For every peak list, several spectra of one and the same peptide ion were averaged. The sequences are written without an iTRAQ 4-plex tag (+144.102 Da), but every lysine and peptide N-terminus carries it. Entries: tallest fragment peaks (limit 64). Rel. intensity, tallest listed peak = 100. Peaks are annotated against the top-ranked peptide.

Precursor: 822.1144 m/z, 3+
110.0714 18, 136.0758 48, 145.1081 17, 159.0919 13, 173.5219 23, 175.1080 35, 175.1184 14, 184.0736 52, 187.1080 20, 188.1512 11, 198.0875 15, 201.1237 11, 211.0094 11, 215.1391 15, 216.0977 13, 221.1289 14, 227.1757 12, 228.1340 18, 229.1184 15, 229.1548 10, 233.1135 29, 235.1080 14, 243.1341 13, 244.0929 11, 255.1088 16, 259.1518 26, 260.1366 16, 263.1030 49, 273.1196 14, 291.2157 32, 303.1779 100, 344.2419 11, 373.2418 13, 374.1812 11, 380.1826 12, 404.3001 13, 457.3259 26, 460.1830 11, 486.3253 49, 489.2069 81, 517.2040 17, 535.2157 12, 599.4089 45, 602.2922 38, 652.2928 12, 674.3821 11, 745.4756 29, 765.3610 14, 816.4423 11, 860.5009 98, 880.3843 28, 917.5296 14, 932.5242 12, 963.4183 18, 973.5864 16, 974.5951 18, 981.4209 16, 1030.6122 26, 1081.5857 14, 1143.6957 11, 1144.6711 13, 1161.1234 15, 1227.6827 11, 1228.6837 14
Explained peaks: y1 at 175.12, y2 at 303.18, y6 at 917.53, y7 at 1030.61, y8 at 1143.70, b1 at 260.14, b2 at 374.18, b3 at 489.21, b4 at 602.29, b5 at 765.36, b6 at 880.38, b7 at 981.42, b16^2 at 1081.59, b7-H2O at 963.42, parent-NH3^3 at 816.44, Imm-Y at 136.08, intact tag at 145.11
Possible identities:
* DNDIYDTIVQLLNKLDQR (confidence 99%)
Formula: C102[13C]6H178N28[15N]2O35; Calculated mass: 2463.3213 Da; Intensity explained: 33%; Bonds covered: 12 of 17; Residues whose order the peaks leave open: I8-Q10, N13-D16

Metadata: Sample origin: Plasmodium falciparum. Precursor fragmentation: HCD.